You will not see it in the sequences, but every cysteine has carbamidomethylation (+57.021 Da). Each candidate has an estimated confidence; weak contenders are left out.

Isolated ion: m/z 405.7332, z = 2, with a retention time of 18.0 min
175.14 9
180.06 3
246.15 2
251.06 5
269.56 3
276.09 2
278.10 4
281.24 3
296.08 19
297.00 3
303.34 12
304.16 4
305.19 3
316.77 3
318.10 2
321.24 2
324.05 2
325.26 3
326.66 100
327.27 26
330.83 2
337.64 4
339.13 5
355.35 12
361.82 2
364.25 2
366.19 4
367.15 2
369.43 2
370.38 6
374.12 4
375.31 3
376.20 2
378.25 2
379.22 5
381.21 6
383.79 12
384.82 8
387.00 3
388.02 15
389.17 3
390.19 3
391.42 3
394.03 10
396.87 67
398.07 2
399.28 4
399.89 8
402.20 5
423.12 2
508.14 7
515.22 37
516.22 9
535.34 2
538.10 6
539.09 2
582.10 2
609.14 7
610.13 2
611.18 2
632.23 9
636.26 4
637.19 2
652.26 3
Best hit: TGHLVQR (99%)
Cleavages seen: 6 of 6 | Species: Escherichia coli | Residues the ladder does not order: none
Explained peaks:
175.14 9 y1
180.06 3 unknown
246.15 2 unknown
251.06 5 unknown
269.56 3 unknown
276.09 2 unknown
278.10 4 b3-H2O
281.24 3 unknown
296.08 19 b3
297.00 3 unknown
303.34 12 y2
304.16 4 unknown
305.19 3 unknown
316.77 3 unknown
318.10 2 unknown
321.24 2 unknown
324.05 2 unknown
325.26 3 unknown
326.66 100 y5^2
327.27 26 unknown
330.83 2 unknown
337.64 4 unknown
339.13 5 unknown
355.35 12 y6^2
361.82 2 unknown
364.25 2 unknown
366.19 4 unknown
367.15 2 unknown
369.43 2 unknown
370.38 6 unknown
374.12 4 unknown
375.31 3 unknown
376.20 2 unknown
378.25 2 unknown
379.22 5 unknown
381.21 6 unknown
383.79 12 unknown
384.82 8 unknown
387.00 3 unknown
388.02 15 unknown
389.17 3 unknown
390.19 3 unknown
391.42 3 unknown
394.03 10 unknown
396.87 67 prec-H2O^2
398.07 2 unknown
399.28 4 unknown
399.89 8 unknown
402.20 5 y3
423.12 2 unknown
508.14 7 b5
515.22 37 y4
516.22 9 y4+i
535.34 2 unknown
538.10 6 unknown
539.09 2 unknown
582.10 2 unknown
609.14 7 unknown
610.13 2 unknown
611.18 2 unknown
632.23 9 unknown
636.26 4 b6
637.19 2 unknown
652.26 3 y5

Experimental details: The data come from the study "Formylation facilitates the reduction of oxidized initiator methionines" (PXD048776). Derived from Escherichia coli. Recorded for this sample: method: C18 nanoLC, Orbitrap Fusion Lumos, positive mode, DDA CID. Digestion of the proteins employed trypsin. Fragmentation mode: CID. The fragment scans are low resolution (about ±0.5 m/z).